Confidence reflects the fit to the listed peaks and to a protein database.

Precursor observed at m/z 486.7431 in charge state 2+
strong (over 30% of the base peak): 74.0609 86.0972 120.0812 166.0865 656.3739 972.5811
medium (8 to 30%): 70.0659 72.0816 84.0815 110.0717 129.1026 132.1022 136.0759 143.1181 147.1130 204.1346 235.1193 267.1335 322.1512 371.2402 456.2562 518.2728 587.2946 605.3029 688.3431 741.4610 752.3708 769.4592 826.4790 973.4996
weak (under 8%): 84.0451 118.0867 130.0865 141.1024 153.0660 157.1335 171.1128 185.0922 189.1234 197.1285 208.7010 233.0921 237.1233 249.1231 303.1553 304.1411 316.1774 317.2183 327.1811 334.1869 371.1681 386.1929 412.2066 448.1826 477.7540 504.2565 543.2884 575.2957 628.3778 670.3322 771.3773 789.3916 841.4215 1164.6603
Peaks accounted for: 166.0865 is y1 +F, 267.1335 is y2 +T, 185.0922 is b2 +SP, 322.1512 is b3 +H, 518.2728 is b5 +PV, 605.3029 is b6 +S, 303.1553 is b6^2+, 249.1231 is y2-18, 304.1411 is b3-18, 587.2946 is b6-18, 688.3431 is b7-18, 789.3916 is b8-18, 334.1869 is int HPV, 70.0659 is imm(P), 72.0816 is imm(V), 74.0609 is imm(T), 110.0717 is imm(H), 120.0812 is imm(F)
Proposed peptide: SPHPVSTTF
How sure: near certain
Modified residues: none; Elemental formula: C44H65N11O14; Precursor error: +0.4 ppm; Intensity explained: 40%; Backbone bonds with an ion: 6 of 8; Order not fixed by the main ion series: S1-P2, P4-V5

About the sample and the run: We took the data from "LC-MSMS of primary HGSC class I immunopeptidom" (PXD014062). This sample is of Homo sapiens origin. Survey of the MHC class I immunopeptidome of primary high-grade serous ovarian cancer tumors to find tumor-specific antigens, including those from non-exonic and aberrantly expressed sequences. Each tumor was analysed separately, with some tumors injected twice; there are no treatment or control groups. Conditions of this sample: material: ovarian tumor tissue; clinical group: high-grade serous ovarian carcinoma; extract: MHC class I immunoprecipitated peptides (W6/32). Undigested sample; no protease applied. Instrument of acquisition: Q Exactive HF.